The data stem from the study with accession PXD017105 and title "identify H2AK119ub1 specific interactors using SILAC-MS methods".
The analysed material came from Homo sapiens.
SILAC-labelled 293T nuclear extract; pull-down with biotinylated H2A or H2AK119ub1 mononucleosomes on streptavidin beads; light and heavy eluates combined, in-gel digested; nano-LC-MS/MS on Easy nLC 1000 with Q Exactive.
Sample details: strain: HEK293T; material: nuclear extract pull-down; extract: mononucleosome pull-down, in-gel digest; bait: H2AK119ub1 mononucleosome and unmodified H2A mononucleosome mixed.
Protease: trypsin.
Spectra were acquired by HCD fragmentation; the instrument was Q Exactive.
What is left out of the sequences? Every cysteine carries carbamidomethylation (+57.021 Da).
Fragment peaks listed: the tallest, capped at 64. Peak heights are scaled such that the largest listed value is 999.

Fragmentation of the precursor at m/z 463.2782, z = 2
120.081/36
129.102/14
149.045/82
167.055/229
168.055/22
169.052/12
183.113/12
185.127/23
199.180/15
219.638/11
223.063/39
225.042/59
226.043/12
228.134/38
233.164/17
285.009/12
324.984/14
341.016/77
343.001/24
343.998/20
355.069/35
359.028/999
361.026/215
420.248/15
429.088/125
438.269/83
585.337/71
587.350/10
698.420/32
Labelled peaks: y4 438.269 | b6 585.337 | b3 228.134 | immonium F 120.081 | y6 698.420 | y1 185.127 | y4(2+) 219.638
Candidates:
1) AGVIFPVGR[Label:13C(6)15N(4)] - more likely than not
Observed mass: 924.542 Da